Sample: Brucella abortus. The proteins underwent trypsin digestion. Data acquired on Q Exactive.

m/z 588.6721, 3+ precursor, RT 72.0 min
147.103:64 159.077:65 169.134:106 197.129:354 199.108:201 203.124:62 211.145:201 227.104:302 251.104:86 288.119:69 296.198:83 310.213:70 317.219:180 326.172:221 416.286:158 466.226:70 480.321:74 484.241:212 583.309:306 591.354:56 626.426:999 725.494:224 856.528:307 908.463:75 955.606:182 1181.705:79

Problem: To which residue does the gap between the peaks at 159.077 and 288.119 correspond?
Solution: Subtraction gives 129.042, which matches the residue mass of glutamate (E) (129.043).

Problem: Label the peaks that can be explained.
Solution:
317.219: y3
416.286: y4
626.426: y6
725.494: y7
856.528: y8
955.606: y9
1181.705: y11
591.354: y11^2+
159.077: b2
288.119: b3
484.241: b5
583.309: b6
908.463: b9
466.226: b5-H2O
169.134: int. PV-CO
197.129: int. PV
199.108: int. EP-CO
211.145: int. PL
227.104: int. EP
296.198: int. PVV
310.213: int. VPL
326.172: int. EPV
480.321: int. PLVGL

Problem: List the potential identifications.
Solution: TGEPVVPEVMVPLVGLK
How sure: near certain, 99%

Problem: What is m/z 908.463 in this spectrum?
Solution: For m/z 908.463, the assignment is b9: the first 9 residues (TGEPVVPEV), charge 1+.

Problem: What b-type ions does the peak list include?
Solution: b2, b3, b5, b6 and b9.

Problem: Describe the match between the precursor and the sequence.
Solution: The calculated m/z is 588.6707, so the error is +2.4 ppm.

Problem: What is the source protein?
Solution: Pyruvate, phosphate dikinase (ppdK, Q57EM2), residues 708 to 724.